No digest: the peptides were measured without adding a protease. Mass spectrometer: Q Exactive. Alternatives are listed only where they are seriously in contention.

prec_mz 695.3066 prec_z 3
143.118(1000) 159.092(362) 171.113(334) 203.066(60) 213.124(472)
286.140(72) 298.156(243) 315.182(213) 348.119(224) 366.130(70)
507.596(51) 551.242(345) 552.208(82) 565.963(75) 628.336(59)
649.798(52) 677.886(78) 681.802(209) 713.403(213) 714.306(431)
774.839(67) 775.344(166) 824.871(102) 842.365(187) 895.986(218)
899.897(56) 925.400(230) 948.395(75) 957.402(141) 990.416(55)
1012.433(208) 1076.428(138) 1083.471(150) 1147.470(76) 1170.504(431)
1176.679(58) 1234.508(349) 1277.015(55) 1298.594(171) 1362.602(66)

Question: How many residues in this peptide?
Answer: 18 residues.

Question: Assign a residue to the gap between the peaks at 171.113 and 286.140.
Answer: Gap of 115.027 observed, consistent with residue mass 115.027 for aspartate (D).

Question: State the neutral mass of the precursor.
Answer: The calculation (m/z − 1.00728) × 3 returns 2082.898 Da.

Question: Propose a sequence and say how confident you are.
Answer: AVDSYWKSASM[Oxidation]QYSRDSS
Conf.: 99%
Also possible: none found

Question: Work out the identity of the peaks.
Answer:
- 551.242: y5
- 714.306: y6
- 842.365: y7
- 1076.428: y9
- 1147.470: y10
- 1234.508: y11
- 1362.602: y12
- 681.802: y12^2+
- 774.839: y13^2+
- 899.897: y15^2+
- 957.402: y16^2+
- 171.113: b2
- 286.140: b3
- 925.400: y8-CH4SO
- 1012.433: y9-CH4SO
- 1083.471: y10-CH4SO
- 1170.504: y11-CH4SO
- 1298.594: y12-CH4SO
- 649.798: y12-CH4SO^2+
- 948.395: y16-H2O^2+
- 143.118: a2
- 203.066: internal DS
- 315.182: internal WK
- 348.119: internal DSY-H2O
- 366.130: internal DSY
- 552.208: internal DSYW
- 159.092: immonium W